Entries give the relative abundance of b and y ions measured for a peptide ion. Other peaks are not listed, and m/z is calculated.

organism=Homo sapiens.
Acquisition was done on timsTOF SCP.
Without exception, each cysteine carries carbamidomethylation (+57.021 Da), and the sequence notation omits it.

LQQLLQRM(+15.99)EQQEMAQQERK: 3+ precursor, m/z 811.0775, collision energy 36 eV
	242.150;31 b2
	370.208;100 b3
	432.257;38 y3
	510.251;71 y8++
	560.315;42 y4
	596.377;31 b5
	688.374;75 y5
	702.830;52 y11++
	706.869;38 b11++
	974.970;53 y15++
	1065.009;23 b17++
	1095.541;45 y17++

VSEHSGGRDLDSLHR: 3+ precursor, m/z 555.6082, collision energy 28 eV
	453.209;35 b4
	463.210;45 b9++
	512.294;37 y4
	563.292;33 y10++
	577.265;44 b11++
	606.808;49 y11++
	627.321;45 y5
	654.284;28 b7
	675.337;96 y12++
	739.858;57 y13++
	740.405;48 y6
	783.374;100 y14++

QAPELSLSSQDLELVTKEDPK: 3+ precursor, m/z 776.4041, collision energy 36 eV
	244.166;47 y2
	359.193;55 y3
	426.198;56 b4
	488.235;43 y4
	539.282;29 b5
	586.332;58 y10++
	616.330;51 y5
	717.378;100 y6
	794.907;47 y14++
	816.446;38 y7
	851.449;40 y15++
	894.965;73 y16++
	951.507;71 y17++
	1016.028;44 y18++
	1064.555;68 y19++

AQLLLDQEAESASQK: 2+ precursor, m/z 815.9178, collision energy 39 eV
	275.171;50 y2
	313.187;100 b3
	362.203;70 y3
	426.271;53 b4
	433.241;45 y4
	520.273;22 y5
	539.355;27 b5
	649.315;30 y6
	654.382;23 b6
	720.352;38 y7
	782.441;30 b7
	849.395;33 y8
	911.483;33 b8
	977.453;35 y9
	982.520;16 b9
	1092.480;27 y10
	1111.563;9 b10
	1205.564;32 y11
	1269.632;14 b12
	1318.649;43 y12

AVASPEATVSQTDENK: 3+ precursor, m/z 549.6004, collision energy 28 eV
	242.150;39 b3
	329.182;56 b4
	460.720;67 y8++
	546.762;56 y10++
	606.273;10 y5
	659.810;62 y12++
	703.326;100 y13++
	826.430;43 b9

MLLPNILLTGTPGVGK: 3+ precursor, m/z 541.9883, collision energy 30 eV
	358.216;82 b3
	360.224;59 y4
	457.277;100 y5
	558.325;63 y6
	569.312;40 b5
	615.346;98 y7
	682.396;99 b6
	716.394;68 y8
	795.480;71 b7
	829.478;85 y9

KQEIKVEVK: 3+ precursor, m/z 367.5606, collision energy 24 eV
	246.181;37 y2
	257.161;74 b2
	301.697;100 y5++
	375.224;35 y3
	386.203;57 b3
	428.250;56 b7++
	474.292;57 y4
	477.785;74 b8++
	486.790;77 y8++
	499.287;35 b4
	602.387;78 y5
	627.382;42 b5
	715.471;28 y6

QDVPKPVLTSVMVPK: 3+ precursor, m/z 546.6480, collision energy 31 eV
	244.093;31 b2
	244.166;40 y2
	343.161;61 b3
	343.234;23 y3
	382.719;76 b7++
	439.261;39 b8++
	474.274;43 y4
	535.818;100 y10++
	573.343;49 y5
	648.355;97 b12++
	648.391;41 y12++
	660.375;32 y6
	665.362;42 b6
	761.423;38 y7
	764.430;55 b7
	874.507;31 y8
	877.514;49 b8
	973.575;21 y9
	1070.628;42 y10

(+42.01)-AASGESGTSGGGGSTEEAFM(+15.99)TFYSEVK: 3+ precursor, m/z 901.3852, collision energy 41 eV
	329.146;65 b4
	458.188;82 b5
	462.256;57 y4
	545.220;71 b6
	584.273;100 y9++
	602.242;88 b7
	625.319;77 y5
	703.289;92 b8
	772.388;41 y6
	873.435;61 y7
	904.364;19 b11
	956.917;55 y18++
	1018.407;42 b13
	1020.471;15 y8
	1050.957;53 y20++
	1122.984;63 y22++
	1167.539;72 y9

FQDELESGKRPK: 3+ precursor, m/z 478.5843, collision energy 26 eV
	276.134;8 b2
	293.195;60 y5++
	336.711;58 y6++
	391.161;31 b3
	400.267;39 y3
	401.233;49 y7++
	457.775;30 y8++
	520.204;44 b4
	522.296;50 y9++
	528.362;35 y4
	579.809;79 y10++
	585.383;22 y5
	633.288;8 b5
	643.839;100 y11++
	644.320;70 b11++
	672.415;51 y6
	762.330;7 b6
	801.458;24 y7
	914.542;30 y8

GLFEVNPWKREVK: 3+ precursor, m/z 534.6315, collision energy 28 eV
	318.181;12 b3
	471.780;58 y7++
	528.801;61 y8++
	531.325;27 y4
	578.335;100 y9++
	642.857;50 y10++
	659.420;40 y5
	716.391;87 y11++
	845.499;20 y6
	942.552;43 y7
	1056.595;59 y8
	1155.663;25 y9